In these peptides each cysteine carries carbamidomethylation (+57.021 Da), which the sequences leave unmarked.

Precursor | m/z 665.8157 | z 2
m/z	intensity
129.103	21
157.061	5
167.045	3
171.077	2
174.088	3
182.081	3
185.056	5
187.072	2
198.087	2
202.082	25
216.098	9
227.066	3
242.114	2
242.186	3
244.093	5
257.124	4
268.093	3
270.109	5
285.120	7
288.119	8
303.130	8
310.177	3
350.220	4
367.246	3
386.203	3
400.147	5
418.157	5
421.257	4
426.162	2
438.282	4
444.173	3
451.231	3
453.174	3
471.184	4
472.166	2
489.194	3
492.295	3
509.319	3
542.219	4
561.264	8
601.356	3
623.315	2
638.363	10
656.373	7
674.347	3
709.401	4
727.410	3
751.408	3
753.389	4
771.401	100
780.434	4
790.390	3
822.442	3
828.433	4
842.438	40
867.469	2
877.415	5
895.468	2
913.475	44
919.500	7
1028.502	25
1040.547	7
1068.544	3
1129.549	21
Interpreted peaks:
  174.088 a2
  185.056 b2-NH3
  187.072 internal DA
  198.087 internal NT-H2O
  202.082 b2
  216.098 internal NT
  270.109 internal TDA-H2O
  285.120 b3-H2O
  288.119 internal TDA
  303.130 b3
  367.246 internal PIR
  386.203 y7++
  400.147 b4-H2O
  418.157 b4
  438.282 internal APIR
  471.184 b5-H2O
  472.166 b5-NH3
  489.194 b5
  509.319 internal PIRAA
  542.219 b6-H2O
  561.264 y5
  638.363 internal PIRAAE
  674.347 y6
  753.389 y7-H2O
  771.401 y7
  842.438 y8
  895.468 y9-H2O
  913.475 y9
  1028.502 y10
  1040.547 a11
  1068.544 b11
  1129.549 y11
Top candidate: SNTDAAPIRAAED, high
Modifications: none
Calculated mass: 1329.6161 Da
Matched intensity: 75%
Backbone bonds with an ion: 8 of 12
Protein match: Propionyl-CoA carboxylase beta chain, mitochondrial (pccb-1, Q20676)
Peptide ends: one end was not made by the enzyme
Order not fixed by the main ion series: S1-N2, R9-A11, E12-D13

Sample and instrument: Source species: Caenorhabditis elegans. Digestion: chymotrypsin.